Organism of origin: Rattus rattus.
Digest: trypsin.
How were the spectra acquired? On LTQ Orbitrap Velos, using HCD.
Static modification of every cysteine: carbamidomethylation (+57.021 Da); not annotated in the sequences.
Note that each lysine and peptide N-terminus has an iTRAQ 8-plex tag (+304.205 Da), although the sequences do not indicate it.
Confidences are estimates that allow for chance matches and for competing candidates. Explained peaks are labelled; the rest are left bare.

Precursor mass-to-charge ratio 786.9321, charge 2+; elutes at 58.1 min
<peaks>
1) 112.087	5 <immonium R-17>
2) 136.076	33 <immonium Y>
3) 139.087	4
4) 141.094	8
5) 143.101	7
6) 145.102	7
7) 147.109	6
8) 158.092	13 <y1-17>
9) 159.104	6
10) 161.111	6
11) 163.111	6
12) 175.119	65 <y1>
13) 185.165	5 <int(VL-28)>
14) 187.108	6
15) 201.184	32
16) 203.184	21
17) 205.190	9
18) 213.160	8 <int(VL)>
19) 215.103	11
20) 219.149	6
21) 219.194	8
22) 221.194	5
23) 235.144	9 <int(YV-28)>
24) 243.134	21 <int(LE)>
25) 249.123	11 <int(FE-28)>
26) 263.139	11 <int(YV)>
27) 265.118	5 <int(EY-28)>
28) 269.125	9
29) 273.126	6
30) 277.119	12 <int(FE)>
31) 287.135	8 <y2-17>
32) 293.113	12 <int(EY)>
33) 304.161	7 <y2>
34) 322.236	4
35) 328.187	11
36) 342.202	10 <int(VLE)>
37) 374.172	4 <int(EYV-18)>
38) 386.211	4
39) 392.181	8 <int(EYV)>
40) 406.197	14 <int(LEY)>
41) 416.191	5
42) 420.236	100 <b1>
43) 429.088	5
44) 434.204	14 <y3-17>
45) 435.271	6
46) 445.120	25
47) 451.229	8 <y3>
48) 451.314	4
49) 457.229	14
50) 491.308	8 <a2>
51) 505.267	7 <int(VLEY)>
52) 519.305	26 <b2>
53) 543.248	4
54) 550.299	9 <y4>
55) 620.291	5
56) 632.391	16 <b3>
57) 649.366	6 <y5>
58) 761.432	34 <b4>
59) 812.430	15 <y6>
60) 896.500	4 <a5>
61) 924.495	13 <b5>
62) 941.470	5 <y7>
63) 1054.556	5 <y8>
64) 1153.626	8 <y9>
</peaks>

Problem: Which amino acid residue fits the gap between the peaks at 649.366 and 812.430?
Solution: The interval measures 163.064 and matches tyrosine (Y), residue mass 163.063.

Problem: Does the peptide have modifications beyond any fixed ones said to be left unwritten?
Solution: The answer is no.

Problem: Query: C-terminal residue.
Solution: That is arginine (R).

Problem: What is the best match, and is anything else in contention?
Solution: DVLEYVVFER
Conf.: 99%

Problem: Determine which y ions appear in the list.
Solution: y1, y2, y3, y4, y5, y6, y7, y8 and y9.

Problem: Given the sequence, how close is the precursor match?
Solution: Computed m/z 786.9324, giving -0.4 ppm error.

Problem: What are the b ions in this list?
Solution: b1, b2, b3, b4 and b5.